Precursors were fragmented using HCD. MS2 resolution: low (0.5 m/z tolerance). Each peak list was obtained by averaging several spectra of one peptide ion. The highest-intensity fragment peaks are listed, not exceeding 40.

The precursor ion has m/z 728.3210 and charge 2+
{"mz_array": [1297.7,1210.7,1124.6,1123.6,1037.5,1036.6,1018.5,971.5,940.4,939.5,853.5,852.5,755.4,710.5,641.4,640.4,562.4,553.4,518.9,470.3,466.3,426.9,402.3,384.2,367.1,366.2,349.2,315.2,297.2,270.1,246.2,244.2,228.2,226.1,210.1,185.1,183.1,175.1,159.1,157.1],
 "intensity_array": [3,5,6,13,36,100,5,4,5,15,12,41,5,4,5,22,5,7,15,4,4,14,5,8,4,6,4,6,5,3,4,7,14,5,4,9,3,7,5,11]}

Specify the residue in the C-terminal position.
R (arginine).

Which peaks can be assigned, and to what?
175.1 y1 +R | 466.3 y4 +FGS | 553.4 y5 +S | 640.4 y6 +S | 755.4 y7 +D | 852.5 y8 +P | 426.9 y8++ | 939.5 y9 +S | 470.3 y9++ | 1036.6 y10 +P | 518.9 y10++ | 1123.6 y11 +S | 562.4 y11++ | 1210.7 y12 +S | 1297.7 y13 +S | 159.1 b2 +AS | 246.2 b3 +S | 157.1 y1-H2O | 244.2 y2-H2O | 1018.5 y10-H2O | 228.2 b3-H2O | 315.2 b4-H2O | 402.3 b5-H2O | 641.4 y6 iso1 | 853.5 y8 iso1 | 940.4 y9 iso1 | 1037.5 y10 iso1 | 1124.6 y11 iso1

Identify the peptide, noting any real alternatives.
ASSSSPSPDSSFGSR
Confidence: 99%
Not ruled out: none

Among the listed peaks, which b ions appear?
b2 and b3.

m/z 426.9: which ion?
The signal at m/z 426.9 corresponds to y8++, namely the last 8 residues (PDSSFGSR), charge 2+.

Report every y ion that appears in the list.
y1, y4, y5, y6, y7, y8, y9, y10, y11, y12 and y13.